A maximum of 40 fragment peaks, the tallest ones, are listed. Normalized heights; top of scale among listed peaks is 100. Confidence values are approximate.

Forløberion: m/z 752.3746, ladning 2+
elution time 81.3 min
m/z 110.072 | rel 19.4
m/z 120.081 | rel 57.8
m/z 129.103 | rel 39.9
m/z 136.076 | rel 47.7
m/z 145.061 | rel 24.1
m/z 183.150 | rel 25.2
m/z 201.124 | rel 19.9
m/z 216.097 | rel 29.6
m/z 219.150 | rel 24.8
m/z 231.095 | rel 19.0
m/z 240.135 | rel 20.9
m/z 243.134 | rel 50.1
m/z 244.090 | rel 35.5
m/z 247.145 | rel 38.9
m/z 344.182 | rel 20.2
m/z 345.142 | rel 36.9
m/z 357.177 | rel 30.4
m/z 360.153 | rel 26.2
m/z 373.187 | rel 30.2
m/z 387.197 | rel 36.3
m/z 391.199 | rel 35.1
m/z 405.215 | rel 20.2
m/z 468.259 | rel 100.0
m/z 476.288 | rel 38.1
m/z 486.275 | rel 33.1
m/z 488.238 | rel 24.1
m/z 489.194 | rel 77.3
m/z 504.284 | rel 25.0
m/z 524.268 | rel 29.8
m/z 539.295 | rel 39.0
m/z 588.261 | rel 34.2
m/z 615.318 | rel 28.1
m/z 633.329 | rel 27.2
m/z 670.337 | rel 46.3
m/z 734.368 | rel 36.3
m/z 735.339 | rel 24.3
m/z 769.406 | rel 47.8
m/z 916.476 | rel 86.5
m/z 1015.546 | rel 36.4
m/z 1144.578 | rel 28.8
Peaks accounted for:
m/z 468.259: y4
m/z 539.295: y5
m/z 670.337: y6
m/z 769.406: y7
m/z 916.476: y8
m/z 1015.546: y9
m/z 1144.578: y10
m/z 145.061: b1
m/z 360.153: b3
m/z 489.194: b4
m/z 588.261: b5
m/z 735.339: b6
m/z 129.103: y1-18
m/z 216.097: internal SQ
m/z 219.150: internal VF-28
m/z 247.145: internal VF
m/z 345.142: internal SQE
m/z 357.177: internal QEV
m/z 110.072: Imm-H
m/z 120.081: Imm-F
Likeliest peptide: [Carbamyl]-TSQEVFVMAPHSK (80%); alternatively something unlisted (20%)

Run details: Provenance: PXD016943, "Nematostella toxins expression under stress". Origin (species): Nematostella vectensis. Recorded for this sample: material: whole polyps (3 females pooled); strain: North Carolina population; treatment: control (20 °C, normal conditions). Proteolysis was carried out with trypsin. MS2 spectra: HCD, acquired on Q Exactive.